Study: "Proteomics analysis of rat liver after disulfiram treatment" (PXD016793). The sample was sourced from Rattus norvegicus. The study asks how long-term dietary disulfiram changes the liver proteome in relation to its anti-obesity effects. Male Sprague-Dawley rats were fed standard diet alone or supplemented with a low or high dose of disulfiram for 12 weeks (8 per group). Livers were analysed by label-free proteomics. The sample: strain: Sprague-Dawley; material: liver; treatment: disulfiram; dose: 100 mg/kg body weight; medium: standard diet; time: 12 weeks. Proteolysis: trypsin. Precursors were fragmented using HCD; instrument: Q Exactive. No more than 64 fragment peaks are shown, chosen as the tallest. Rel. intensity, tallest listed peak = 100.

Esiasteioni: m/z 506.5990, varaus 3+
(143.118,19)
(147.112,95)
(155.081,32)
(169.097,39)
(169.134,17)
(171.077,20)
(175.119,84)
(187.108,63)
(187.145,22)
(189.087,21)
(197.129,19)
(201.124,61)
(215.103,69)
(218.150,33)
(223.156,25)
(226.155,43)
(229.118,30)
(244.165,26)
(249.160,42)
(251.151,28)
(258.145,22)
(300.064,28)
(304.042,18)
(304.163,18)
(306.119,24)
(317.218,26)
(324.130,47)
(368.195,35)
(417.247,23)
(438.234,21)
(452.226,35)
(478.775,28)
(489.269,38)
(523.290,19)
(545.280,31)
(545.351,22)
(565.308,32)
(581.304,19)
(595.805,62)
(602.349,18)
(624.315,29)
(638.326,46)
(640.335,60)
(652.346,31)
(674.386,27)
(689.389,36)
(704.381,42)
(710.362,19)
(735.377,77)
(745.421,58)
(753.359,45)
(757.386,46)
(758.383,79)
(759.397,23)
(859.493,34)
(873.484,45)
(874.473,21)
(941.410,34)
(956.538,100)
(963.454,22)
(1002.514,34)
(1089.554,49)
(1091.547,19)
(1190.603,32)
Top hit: VDLTSEQAEKLER - 99%
Modified residues: none
Molecular formula: C63H108N18O25
Intensity explained: 27%
Backbone bonds with an ion: 10 of 12
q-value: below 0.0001
Neutral mass: 1516.775 Da
Explained peaks:
ion	m/z
y1	175.12
a2	187.11
b2	215.10
y2	304.16
y3	417.25
y9 2+	545.28
y10 2+	595.81
y11 2+	652.35
y5	674.39
y6	745.42
p 2+	759.40
y7	873.48
y8	1002.51
y9	1089.55
y10	1190.60